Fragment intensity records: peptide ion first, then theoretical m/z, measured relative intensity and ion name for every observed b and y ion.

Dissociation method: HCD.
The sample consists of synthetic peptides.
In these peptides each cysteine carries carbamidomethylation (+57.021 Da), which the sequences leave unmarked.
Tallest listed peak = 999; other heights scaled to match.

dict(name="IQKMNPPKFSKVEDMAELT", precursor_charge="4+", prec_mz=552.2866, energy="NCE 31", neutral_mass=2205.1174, peak_mz=np.array([120.066, 233.150, 242.150, 370.245, 501.285, 509.950, 548.292, 586.318, 591.972, 615.328, 615.651, 658.666, 696.360, 699.900, 712.381, 764.421, 821.935, 887.455, 922.974, 987.495]), intensity=np.array([999, 136, 286, 28, 66, 55, 353, 32, 63, 173, 164, 245, 89, 62, 39, 87, 54, 53, 109, 169]), assignment=["y1", "y2", "b2", "b3", "b4", "b13 3+", "b14 3+", "b10 2+", "b15 3+", "b5", "b16 3+", "b17 3+", "b18 3+", "b12 2+", "b6", "b13 2+", "b14 2+", "b15 2+", "b16 2+", "b17 2+"])

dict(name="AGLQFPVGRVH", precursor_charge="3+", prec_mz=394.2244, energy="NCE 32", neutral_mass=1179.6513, peak_mz=np.array([129.066, 156.077, 234.638, 242.150, 255.145, 284.172, 332.698, 370.208, 406.232, 411.246, 468.268, 470.262, 517.277, 555.314, 567.336, 664.389, 811.457, 939.516]), intensity=np.array([68, 95, 7, 150, 15, 13, 470, 19, 75, 18, 364, 11, 18, 5, 305, 999, 178, 23]), assignment=["b2", "y1", "y4 2+", "b3", "y2", "y5 2+", "y6 2+", "b4", "y7 2+", "y3", "y4", "y8 2+", "b5", "y10 2+", "y5", "y6", "y7", "y8"])

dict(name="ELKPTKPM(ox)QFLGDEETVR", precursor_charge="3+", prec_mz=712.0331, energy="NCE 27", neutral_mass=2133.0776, peak_mz=np.array([175.119, 243.134, 371.229, 375.235, 459.730, 468.282, 504.278, 535.289, 569.329, 608.823, 633.320, 665.365, 697.424, 719.338, 748.347, 751.390, 783.385, 805.369, 815.911, 833.909, 882.435, 918.453, 930.956, 946.483, 1065.521, 1193.580, 1437.668]), intensity=np.array([24, 34, 22, 14, 8, 6, 25, 6, 7, 16, 80, 14, 13, 100, 41, 25, 35, 262, 6, 36, 999, 111, 6, 90, 49, 13, 35]), assignment=["y1", "b2", "b3", "y3", "y8 2+", "b4", "y4", "b9 2+", "b5", "b10 2+", "y5", "b11 2+", "b6", "y12 2+", "y6", "b13 2+", "y13 2+", "y7", "b14 2+", "y14 2+", "y15 2+", "y8", "b16 2+", "y16 2+", "y9", "y10", "y12"])

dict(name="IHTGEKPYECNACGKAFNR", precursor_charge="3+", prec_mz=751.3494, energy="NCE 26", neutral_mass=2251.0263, peak_mz=np.array([175.119, 251.150, 352.198, 426.711, 462.229, 507.267, 538.262, 599.266, 608.277, 665.298, 666.357, 692.384, 700.817, 780.832, 793.846, 852.414, 857.893, 922.414, 923.452, 950.925, 1001.449, 1037.495, 1197.525, 1586.684]), intensity=np.array([36, 448, 115, 59, 35, 45, 69, 73, 29, 25, 29, 80, 32, 26, 276, 120, 105, 32, 25, 317, 999, 58, 37, 76]), assignment=["y1", "b2", "b3", "y7 2+", "y8 2+", "y4", "b5", "y10 2+", "b10 2+", "b11 2+", "b6", "y6", "b12 2+", "b13 2+", "y13 2+", "y7", "y14 2+", "y15 2+", "y8", "y16 2+", "y17 2+", "y9", "y10", "y13"])

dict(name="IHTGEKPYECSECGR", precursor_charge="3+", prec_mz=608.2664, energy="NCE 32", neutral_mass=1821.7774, peak_mz=np.array([175.119, 232.140, 251.150, 352.198, 382.208, 384.642, 392.171, 409.219, 449.163, 463.740, 521.214, 528.261, 530.695, 538.262, 579.221, 608.246, 643.269, 666.357, 707.790, 716.314, 736.301, 768.276, 786.825, 855.354, 897.319, 1055.516, 1060.382, 1157.435, 1285.530, 1471.594]), intensity=np.array([28, 36, 999, 92, 12, 34, 122, 5, 5, 11, 81, 14, 10, 32, 231, 342, 236, 24, 25, 9, 230, 355, 971, 60, 234, 4, 127, 763, 17, 8]), assignment=["y1", "y2", "b2", "b3", "b7 2+", "y6 2+", "y3", "b4", "y7 2+", "b8 2+", "y4", "b9 2+", "y8 2+", "b5", "y9 2+", "y5", "y10 2+", "b6", "y11 2+", "b12 2+", "y12 2+", "y6", "y13 2+", "y14 2+", "y7", "b9", "y8", "y9", "y10", "y12"])

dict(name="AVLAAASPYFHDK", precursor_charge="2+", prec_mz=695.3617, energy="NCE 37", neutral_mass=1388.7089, peak_mz=np.array([147.113, 171.113, 262.140, 284.197, 355.234, 399.199, 403.695, 426.271, 447.211, 497.308, 546.267, 709.330, 806.383, 893.415, 964.452, 1035.489, 1106.526, 1219.611]), intensity=np.array([62, 999, 197, 729, 236, 848, 103, 65, 40, 27, 457, 134, 809, 381, 322, 355, 353, 101]), assignment=["y1", "b2", "y2", "b3", "b4", "y3", "y6 2+", "b5", "y7 2+", "b6", "y4", "y5", "y6", "y7", "y8", "y9", "y10", "y11"])

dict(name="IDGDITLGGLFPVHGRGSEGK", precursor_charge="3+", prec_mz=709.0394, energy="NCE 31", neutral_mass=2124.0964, peak_mz=np.array([147.113, 204.134, 229.118, 286.140, 345.680, 401.167, 414.210, 420.209, 463.744, 477.230, 512.270, 514.251, 585.804, 615.298, 633.331, 642.346, 670.857, 690.353, 699.368, 728.383, 746.893, 755.910, 806.434, 827.412, 842.425, 862.976, 920.489, 949.000, 955.509, 1006.513, 1023.533, 1170.601, 1340.707, 1397.728, 1510.812]), intensity=np.array([89, 135, 583, 204, 16, 843, 120, 29, 22, 50, 457, 74, 294, 113, 33, 62, 232, 287, 999, 53, 112, 535, 989, 223, 58, 262, 79, 361, 23, 498, 706, 144, 33, 149, 26]), assignment=["y1", "y2", "b2", "b3", "y7 2+", "b4", "y8 2+", "y4", "y9 2+", "y5", "y10 2+", "b5", "y11 2+", "b6", "y6", "y12 2+", "y13 2+", "y7", "y14 2+", "b7", "b15 2+", "y15 2+", "y16 2+", "y8", "b9", "y17 2+", "y18 2+", "y19 2+", "b10", "y20 2+", "y10", "y11", "y13", "y14", "y15"])

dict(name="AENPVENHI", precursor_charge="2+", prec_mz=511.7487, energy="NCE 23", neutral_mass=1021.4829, peak_mz=np.array([132.102, 201.087, 269.161, 306.161, 315.130, 354.687, 383.204, 411.709, 446.201, 476.230, 512.246, 611.315, 640.294, 708.367, 822.410, 951.453]), intensity=np.array([6, 491, 18, 10, 353, 178, 49, 773, 17, 36, 351, 78, 11, 999, 478, 10]), assignment=["y1", "b2", "y2", "y5 2+", "b3", "y6 2+", "y3", "y7 2+", "b8 2+", "y8 2+", "y4", "y5", "b6", "y6", "y7", "y8"])

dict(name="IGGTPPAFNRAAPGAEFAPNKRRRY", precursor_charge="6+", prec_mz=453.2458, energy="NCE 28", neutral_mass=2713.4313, peak_mz=np.array([171.113, 182.081, 228.134, 329.182, 330.530, 338.182, 354.209, 403.232, 426.235, 446.246, 469.925, 488.932, 494.283, 495.291, 506.272, 521.283, 523.287, 530.810, 577.309, 594.325, 604.344, 658.689, 668.865, 704.384, 707.712, 731.391, 732.895, 763.742, 781.421]), intensity=np.array([280, 741, 210, 586, 89, 79, 101, 295, 462, 246, 231, 231, 85, 467, 159, 999, 142, 404, 218, 159, 863, 145, 671, 333, 457, 617, 617, 184, 388]), assignment=["b2", "y1", "b3", "b4", "y7 3+", "y2", "y8 3+", "y9 3+", "b5", "y10 3+", "y11 3+", "y12 3+", "y3", "y7 2+", "b10 2+", "y13 3+", "b6", "y8 2+", "b12 2+", "b7", "y9 2+", "y17 3+", "y10 2+", "y11 2+", "y18 3+", "y19 3+", "y12 2+", "y20 3+", "y13 2+"])

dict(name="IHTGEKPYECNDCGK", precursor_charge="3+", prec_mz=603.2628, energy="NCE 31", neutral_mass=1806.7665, peak_mz=np.array([147.113, 251.150, 364.165, 571.716, 635.763, 728.795, 753.265, 779.319, 882.308, 1045.371, 1142.424]), intensity=np.array([99, 774, 208, 150, 106, 188, 101, 999, 121, 97, 432]), assignment=["y1", "b2", "y3", "y9 2+", "y10 2+", "y12 2+", "y6", "y13 2+", "y7", "y8", "y9"])

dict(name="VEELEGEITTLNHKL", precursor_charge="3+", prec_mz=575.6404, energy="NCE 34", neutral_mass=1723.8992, peak_mz=np.array([132.102, 229.118, 260.197, 358.161, 363.219, 397.256, 413.743, 470.285, 471.245, 511.299, 534.806, 563.317, 600.288, 624.383, 627.838, 657.309, 684.380, 725.430, 748.901, 786.352, 813.423, 826.478, 939.562, 1068.605, 1125.626, 1254.669]), intensity=np.array([122, 999, 249, 300, 44, 387, 170, 89, 51, 374, 56, 181, 49, 236, 180, 46, 99, 420, 83, 73, 51, 964, 393, 80, 472, 242]), assignment=["y1", "b2", "y2", "b3", "y6 2+", "y3", "y7 2+", "y8 2+", "b4", "y4", "y9 2+", "y10 2+", "b5", "y5", "y11 2+", "b6", "y12 2+", "y6", "y13 2+", "b7", "y14 2+", "y7", "y8", "y9", "y10", "y11"])

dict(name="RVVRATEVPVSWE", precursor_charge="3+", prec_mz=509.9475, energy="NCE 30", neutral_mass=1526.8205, peak_mz=np.array([148.060, 256.177, 334.140, 406.741, 421.172, 456.275, 504.801, 554.335, 597.851, 690.891, 812.474, 911.542, 1194.695]), intensity=np.array([280, 2, 120, 63, 17, 175, 92, 470, 999, 201, 3, 6, 5]), assignment=["y1", "b2", "y2", "b7 2+", "y3", "b8 2+", "b9 2+", "b10 2+", "b11 2+", "b12 2+", "b7", "b8", "b11"])

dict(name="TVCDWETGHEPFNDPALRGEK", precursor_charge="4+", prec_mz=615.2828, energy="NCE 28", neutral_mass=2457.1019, peak_mz=np.array([147.113, 201.123, 385.730, 443.243, 500.265, 503.920, 556.609, 599.624, 602.362, 622.325, 661.650, 673.399, 686.846, 699.992, 753.336, 755.376, 770.452, 783.887, 786.359, 834.410, 885.479, 898.932, 991.971, 999.522, 1049.485, 1243.643]), intensity=np.array([39, 381, 635, 33, 11, 11, 32, 33, 33, 154, 116, 55, 43, 139, 999, 58, 234, 107, 39, 162, 40, 121, 130, 25, 42, 35]), assignment=["y1", "b2", "y7 2+", "y8 2+", "y9 2+", "y13 3+", "y15 3+", "y16 3+", "y5", "y11 2+", "y17 3+", "y6", "y12 2+", "y18 3+", "y19 3+", "y13 2+", "y7", "y14 2+", "y20 3+", "y15 2+", "y8", "y16 2+", "y17 2+", "y9", "y18 2+", "y11"])

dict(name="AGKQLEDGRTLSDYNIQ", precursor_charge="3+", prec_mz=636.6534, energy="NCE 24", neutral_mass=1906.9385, peak_mz=np.array([129.066, 147.076, 257.161, 260.160, 314.177, 371.690, 374.203, 385.219, 478.251, 498.303, 528.775, 537.267, 585.317, 627.346, 628.833, 686.347, 742.373, 767.878, 824.900, 826.400, 881.442, 955.496, 1169.627, 1256.659, 1371.686, 1534.750, 1648.792]), intensity=np.array([6, 748, 15, 165, 6, 4, 10, 22, 8, 19, 5, 3, 40, 17, 31, 233, 29, 187, 999, 12, 465, 5, 8, 3, 6, 3, 9]), assignment=["b2", "y1", "b3", "y2", "b6 2+", "b7 2+", "y3", "b4", "b9 2+", "b5", "b10 2+", "y4", "b11 2+", "b6", "b12 2+", "b13 2+", "b7", "b14 2+", "b15 2+", "y14 2+", "b16 2+", "b9", "b11", "b12", "b13", "b14", "b15"])